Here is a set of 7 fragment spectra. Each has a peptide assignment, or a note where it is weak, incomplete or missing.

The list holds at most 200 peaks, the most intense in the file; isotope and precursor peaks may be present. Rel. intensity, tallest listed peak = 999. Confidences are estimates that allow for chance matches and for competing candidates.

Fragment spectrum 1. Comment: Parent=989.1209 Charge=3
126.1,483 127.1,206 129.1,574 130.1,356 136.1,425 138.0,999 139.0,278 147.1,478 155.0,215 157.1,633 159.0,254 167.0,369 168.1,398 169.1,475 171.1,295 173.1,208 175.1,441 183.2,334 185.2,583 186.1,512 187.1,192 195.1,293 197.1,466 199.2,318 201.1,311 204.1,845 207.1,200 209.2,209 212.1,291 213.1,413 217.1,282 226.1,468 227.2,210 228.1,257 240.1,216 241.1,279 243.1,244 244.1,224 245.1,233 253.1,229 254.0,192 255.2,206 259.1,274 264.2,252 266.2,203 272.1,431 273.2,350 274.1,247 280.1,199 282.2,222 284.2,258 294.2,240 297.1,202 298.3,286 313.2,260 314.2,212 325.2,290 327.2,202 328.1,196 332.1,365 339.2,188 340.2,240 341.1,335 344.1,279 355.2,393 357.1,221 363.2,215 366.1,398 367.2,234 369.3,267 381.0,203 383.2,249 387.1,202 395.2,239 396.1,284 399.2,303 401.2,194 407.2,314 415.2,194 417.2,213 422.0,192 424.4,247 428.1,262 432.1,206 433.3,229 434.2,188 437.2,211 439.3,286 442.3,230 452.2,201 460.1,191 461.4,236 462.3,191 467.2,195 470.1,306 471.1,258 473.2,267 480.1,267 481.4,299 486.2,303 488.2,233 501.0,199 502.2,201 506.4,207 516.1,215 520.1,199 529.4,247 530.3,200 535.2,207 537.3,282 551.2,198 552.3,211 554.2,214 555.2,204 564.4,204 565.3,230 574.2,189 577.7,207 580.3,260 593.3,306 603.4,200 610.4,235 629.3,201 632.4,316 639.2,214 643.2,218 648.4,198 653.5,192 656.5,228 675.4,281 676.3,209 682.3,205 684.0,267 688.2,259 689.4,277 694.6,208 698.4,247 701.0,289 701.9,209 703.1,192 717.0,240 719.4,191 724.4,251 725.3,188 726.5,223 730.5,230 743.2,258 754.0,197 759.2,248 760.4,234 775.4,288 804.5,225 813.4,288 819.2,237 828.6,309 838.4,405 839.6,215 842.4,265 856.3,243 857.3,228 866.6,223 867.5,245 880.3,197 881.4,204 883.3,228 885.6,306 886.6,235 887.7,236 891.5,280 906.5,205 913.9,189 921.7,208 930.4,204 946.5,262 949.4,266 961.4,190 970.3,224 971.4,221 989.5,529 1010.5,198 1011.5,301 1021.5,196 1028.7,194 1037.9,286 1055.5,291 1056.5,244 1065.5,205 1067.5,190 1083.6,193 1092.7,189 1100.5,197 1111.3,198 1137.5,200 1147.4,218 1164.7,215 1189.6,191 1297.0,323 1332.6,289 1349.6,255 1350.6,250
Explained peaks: nothing assigned
Proposed peptide: unknown

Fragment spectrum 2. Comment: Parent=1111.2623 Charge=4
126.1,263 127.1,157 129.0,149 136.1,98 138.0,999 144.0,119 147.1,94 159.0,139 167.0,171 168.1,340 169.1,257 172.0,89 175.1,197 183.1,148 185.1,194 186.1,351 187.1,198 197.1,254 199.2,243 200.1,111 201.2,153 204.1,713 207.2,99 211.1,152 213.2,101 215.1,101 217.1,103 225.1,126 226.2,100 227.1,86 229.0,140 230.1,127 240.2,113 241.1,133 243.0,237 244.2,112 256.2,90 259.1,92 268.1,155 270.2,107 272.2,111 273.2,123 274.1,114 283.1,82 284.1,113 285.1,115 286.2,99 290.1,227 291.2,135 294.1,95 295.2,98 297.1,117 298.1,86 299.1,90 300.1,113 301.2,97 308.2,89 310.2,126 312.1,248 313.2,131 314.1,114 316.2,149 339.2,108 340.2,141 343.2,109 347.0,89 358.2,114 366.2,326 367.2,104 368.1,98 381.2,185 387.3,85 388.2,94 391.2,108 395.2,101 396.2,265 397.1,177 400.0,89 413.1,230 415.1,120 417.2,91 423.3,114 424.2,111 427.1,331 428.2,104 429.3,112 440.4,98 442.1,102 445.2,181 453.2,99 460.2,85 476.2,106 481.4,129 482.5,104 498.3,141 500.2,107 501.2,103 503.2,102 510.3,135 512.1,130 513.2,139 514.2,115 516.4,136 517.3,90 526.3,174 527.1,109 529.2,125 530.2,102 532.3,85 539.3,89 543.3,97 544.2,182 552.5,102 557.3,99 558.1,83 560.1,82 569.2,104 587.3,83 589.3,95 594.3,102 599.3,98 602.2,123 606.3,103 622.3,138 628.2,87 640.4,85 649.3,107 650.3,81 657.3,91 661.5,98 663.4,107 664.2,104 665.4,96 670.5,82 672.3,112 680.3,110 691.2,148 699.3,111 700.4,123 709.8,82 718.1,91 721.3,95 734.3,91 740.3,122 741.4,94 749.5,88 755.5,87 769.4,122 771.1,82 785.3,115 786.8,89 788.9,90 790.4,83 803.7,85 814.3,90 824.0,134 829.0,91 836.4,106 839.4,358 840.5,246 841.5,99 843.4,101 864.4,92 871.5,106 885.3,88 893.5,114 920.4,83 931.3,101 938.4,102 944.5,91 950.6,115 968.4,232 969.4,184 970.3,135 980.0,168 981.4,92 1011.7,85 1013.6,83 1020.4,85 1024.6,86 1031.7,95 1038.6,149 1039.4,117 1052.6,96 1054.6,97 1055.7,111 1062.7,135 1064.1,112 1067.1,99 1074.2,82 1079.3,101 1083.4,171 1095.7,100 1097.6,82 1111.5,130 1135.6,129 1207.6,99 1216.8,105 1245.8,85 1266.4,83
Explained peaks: nothing assigned
Proposed peptide: no confident match

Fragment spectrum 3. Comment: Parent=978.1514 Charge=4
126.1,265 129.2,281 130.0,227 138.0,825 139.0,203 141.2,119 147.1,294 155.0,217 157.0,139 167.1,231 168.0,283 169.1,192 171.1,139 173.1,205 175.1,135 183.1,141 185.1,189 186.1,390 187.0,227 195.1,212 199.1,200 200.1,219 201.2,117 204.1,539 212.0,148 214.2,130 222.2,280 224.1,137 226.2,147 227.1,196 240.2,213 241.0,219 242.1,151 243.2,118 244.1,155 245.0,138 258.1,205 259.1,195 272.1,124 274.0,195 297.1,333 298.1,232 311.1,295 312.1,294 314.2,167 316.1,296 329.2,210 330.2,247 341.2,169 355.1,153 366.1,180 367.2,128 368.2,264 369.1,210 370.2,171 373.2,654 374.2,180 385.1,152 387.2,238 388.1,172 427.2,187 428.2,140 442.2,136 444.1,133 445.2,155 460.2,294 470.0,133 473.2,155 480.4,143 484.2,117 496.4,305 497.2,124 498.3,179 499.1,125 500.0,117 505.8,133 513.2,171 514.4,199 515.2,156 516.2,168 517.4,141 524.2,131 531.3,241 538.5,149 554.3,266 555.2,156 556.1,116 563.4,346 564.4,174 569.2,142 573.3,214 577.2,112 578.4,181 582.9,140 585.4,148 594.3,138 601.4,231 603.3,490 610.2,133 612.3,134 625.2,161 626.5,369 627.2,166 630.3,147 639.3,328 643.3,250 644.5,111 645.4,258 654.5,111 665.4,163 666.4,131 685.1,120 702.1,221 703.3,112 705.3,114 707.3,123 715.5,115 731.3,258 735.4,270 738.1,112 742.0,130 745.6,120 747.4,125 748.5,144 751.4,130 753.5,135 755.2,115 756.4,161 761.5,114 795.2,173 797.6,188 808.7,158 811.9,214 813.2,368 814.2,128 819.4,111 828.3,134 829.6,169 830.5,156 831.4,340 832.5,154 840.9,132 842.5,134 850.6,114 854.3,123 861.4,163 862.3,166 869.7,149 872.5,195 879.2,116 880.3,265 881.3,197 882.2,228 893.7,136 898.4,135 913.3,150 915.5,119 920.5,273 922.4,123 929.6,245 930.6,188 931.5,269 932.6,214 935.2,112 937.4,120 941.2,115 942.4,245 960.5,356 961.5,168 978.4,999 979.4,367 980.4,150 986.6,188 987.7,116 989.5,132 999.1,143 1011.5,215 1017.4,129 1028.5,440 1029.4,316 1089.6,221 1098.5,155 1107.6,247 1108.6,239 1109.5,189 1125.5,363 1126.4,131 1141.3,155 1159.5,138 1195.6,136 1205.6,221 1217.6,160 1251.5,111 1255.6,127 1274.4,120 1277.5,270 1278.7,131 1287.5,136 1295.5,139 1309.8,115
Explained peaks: nothing assigned
Proposed peptide: not identified

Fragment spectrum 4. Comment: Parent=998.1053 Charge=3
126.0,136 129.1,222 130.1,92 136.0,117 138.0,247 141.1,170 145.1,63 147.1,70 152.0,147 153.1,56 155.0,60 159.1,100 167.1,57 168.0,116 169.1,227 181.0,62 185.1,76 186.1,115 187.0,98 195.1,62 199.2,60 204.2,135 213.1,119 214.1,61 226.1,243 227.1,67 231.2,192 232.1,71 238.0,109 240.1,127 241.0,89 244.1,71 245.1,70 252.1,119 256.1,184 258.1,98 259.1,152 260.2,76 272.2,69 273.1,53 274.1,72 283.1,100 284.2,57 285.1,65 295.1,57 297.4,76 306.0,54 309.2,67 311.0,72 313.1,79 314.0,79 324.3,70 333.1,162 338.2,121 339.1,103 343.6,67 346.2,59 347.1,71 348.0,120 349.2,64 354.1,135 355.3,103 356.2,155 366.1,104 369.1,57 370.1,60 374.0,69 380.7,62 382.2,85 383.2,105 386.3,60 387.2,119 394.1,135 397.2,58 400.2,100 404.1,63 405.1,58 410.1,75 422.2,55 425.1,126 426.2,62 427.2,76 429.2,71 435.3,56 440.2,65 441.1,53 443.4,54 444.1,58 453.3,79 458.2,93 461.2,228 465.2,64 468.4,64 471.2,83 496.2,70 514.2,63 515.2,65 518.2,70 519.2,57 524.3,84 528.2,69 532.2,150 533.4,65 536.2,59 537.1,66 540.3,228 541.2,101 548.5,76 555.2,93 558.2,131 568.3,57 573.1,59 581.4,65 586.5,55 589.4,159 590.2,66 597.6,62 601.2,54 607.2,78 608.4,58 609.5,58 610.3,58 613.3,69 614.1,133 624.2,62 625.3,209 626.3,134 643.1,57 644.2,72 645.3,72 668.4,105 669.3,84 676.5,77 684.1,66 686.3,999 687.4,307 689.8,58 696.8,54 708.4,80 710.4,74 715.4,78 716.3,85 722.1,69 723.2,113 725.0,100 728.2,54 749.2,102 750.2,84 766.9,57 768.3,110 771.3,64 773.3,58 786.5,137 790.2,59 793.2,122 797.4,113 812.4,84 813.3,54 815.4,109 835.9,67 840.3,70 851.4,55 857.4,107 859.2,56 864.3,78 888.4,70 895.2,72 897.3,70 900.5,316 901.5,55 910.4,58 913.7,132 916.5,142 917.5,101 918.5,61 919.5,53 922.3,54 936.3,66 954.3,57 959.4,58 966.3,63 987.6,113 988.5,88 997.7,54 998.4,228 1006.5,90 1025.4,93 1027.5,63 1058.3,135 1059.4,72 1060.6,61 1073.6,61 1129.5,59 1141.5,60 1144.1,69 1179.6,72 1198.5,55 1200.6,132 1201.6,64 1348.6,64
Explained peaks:
mz,ion
147.1,y1 +K
333.1,y3 +AD
404.1,y4 +A
461.2,y5 +G
532.2,y6 +A
589.4,y7 +G
686.3,y8 +P
815.4,y9 +E
916.5,y10 +T
987.6,y11 +A
1058.3,y12 +A
1129.5,y13 +A
1200.6,y14 +A
1006.5,y22²⁺
259.1,b2 +EE
356.2,b3 +P
427.2,b4 +A
129.1,y1-H2O
387.2,y4-NH3
338.2,b3-H2O
231.2,a2 or y5²⁺
590.2,y7 isotope
687.4,y8 isotope
917.5,y10 isotope
988.5,y11 isotope
1059.4,y12 isotope
1201.6,y14 isotope
Proposed peptide: EEPASGSAAT(+79.97)PAAAEKDEAAAATEPGAGAADK - moderate; or EEPASGS(+79.97)AATPAAAEKDEAAAATEPGAGAADK - very weak; or EEPAS(+79.97)GSAATPAAAEKDEAAAATEPGAGAADK - very weak

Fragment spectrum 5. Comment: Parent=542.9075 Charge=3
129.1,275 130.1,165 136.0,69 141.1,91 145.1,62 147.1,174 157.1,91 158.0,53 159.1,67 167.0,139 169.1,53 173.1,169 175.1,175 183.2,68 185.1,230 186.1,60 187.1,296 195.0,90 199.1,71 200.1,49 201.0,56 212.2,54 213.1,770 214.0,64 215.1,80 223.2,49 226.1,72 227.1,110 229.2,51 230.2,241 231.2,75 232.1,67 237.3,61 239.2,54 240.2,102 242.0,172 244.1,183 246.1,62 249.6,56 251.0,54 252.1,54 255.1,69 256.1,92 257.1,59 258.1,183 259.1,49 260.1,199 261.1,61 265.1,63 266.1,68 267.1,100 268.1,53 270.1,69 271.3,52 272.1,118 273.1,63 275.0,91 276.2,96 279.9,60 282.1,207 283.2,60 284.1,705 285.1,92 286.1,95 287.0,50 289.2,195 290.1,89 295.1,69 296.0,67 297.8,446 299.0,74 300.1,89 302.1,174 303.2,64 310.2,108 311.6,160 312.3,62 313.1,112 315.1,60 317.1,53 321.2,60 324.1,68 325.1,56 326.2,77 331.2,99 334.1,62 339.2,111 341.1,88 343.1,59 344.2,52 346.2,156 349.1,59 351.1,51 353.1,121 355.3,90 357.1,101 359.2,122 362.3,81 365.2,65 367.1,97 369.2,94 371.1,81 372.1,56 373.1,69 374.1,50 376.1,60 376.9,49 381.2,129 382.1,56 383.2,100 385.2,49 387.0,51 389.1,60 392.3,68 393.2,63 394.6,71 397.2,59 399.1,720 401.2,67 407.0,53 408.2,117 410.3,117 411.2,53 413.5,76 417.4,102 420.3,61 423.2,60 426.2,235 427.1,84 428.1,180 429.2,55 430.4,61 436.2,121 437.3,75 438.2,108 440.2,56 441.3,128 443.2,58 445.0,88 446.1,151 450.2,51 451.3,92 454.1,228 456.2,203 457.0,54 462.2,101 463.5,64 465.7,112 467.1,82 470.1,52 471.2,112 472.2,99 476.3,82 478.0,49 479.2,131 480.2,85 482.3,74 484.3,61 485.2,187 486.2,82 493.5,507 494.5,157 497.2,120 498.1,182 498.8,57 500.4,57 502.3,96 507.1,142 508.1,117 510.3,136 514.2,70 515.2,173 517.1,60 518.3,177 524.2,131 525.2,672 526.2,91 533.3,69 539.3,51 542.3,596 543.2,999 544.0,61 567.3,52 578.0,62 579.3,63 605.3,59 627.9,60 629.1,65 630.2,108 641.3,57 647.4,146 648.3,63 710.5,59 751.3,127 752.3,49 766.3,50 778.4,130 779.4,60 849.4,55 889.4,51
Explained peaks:
mz,ion
147.1,y1 +K
275.0,y2 +Q
346.2,y3 +A
417.4,y4 +A
518.3,y5 +T
647.4,y6 +E
778.4,y7 +M
359.2,b3 +KET
456.2,b4 +P
849.4,b7 +S(+79.97)PE
129.1,y1-H2O
399.1,y4-H2O
525.2,b5-H3PO4
376.1,b7-H3PO4²⁺
627.9,b12-H3PO4²⁺
230.2,a2
457.0,b4 isotope
526.2,b5-H3PO4 isotope
648.3,y6 isotope
779.4,y7 isotope
Proposed peptide: KETPS(+79.97)PEMETAAQK - strong; or KET(+79.97)PSPEMETAAQK - very weak

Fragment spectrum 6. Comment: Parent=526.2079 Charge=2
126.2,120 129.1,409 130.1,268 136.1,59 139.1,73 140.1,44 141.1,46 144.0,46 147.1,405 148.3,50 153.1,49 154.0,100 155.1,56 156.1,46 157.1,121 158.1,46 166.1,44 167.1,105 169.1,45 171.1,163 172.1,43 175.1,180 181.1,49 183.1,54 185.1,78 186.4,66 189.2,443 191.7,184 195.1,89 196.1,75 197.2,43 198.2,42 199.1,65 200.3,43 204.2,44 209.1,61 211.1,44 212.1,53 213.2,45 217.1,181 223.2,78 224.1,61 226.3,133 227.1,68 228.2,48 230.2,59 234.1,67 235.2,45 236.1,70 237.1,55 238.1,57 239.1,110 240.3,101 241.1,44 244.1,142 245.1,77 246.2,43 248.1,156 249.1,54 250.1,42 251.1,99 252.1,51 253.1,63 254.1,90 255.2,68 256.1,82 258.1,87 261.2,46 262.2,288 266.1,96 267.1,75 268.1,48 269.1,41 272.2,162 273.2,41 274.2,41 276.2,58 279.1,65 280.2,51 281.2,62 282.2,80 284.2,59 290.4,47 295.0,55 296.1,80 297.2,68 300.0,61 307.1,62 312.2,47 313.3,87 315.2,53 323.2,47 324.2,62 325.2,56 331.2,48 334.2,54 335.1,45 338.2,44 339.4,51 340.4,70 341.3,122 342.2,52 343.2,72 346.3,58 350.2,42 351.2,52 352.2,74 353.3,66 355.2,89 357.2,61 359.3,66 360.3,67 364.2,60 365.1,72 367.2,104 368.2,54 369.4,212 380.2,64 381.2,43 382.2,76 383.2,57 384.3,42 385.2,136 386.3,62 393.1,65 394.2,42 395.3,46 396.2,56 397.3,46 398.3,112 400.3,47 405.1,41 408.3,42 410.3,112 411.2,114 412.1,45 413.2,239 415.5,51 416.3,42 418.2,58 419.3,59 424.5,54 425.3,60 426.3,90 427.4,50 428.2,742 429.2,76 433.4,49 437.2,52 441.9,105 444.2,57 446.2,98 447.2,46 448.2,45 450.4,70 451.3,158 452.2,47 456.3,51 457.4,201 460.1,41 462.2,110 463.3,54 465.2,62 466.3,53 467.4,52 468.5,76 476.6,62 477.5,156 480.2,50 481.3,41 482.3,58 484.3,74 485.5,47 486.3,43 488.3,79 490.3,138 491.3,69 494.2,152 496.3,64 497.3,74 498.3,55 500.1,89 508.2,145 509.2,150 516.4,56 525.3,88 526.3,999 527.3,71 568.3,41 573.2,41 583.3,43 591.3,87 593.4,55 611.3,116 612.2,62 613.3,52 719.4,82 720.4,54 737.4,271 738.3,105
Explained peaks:
mz,ion
147.1,y1 +K
248.1,y2 +T
385.2,y3 +H
611.3,y5 +PE
217.1,b2 +SE
274.2,b3 +G
129.1,y1-H2O
737.4,y7-H3PO4
199.1,b2-H2O
256.1,b3-H2O
343.2,b4-H3PO4
189.2,a2
738.3,y7-H3PO4 isotope
Proposed peptide: SEGS(+79.97)PEHTK - strong

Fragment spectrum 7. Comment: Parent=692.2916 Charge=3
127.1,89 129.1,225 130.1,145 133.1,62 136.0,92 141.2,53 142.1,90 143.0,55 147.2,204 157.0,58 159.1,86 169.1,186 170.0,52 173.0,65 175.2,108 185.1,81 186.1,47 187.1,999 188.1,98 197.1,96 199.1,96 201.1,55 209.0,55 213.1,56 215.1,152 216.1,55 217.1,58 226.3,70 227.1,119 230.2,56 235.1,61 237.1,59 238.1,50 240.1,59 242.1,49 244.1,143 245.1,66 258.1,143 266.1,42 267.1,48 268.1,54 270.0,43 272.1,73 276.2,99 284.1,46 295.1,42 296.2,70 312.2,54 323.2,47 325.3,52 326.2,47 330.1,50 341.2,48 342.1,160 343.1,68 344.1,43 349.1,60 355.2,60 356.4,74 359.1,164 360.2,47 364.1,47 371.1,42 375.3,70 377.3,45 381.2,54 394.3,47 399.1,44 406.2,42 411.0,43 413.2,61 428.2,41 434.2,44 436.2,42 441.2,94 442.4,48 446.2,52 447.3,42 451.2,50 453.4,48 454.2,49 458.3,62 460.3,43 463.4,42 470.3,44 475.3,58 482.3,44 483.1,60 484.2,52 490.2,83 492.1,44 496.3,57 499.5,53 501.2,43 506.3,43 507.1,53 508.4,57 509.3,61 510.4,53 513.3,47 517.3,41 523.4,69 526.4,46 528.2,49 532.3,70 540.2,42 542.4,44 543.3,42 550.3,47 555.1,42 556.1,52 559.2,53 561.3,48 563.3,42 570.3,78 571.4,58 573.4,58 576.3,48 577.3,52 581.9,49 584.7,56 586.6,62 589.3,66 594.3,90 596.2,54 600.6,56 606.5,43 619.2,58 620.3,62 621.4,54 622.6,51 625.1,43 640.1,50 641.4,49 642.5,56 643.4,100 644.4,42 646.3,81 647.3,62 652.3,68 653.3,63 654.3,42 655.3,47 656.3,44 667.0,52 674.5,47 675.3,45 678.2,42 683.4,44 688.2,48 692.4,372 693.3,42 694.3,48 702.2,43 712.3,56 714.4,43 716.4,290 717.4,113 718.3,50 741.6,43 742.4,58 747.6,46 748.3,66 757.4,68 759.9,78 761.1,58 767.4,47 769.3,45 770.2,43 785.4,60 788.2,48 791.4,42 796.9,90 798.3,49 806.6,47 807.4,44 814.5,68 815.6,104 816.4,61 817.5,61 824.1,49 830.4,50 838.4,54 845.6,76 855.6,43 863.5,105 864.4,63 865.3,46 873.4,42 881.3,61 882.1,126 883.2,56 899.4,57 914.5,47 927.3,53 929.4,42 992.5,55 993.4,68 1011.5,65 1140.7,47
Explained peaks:
mz,ion
147.2,y1 +K
276.2,y2 +E
375.3,y3 +V
490.2,y4 +D
716.4,y6 +PE
863.5,y7 +F
992.5,y8 +E
215.1,b2 +DV
330.1,b3 +D
458.3,b4 +Q
129.1,y1-H2O
258.1,y2-H2O
197.1,b2-H2O
441.2,b4-NH3
187.1,a2
717.4,y6 isotope
864.4,y7 isotope
Proposed peptide: DVDQDVS(+79.97)DKEFPEDVEK with an M+1 precursor - very strong

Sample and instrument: Taxon: Mus musculus. Instrument for these spectra: Orbitrap Fusion Lumos. MS2 resolution: low (0.5 m/z tolerance).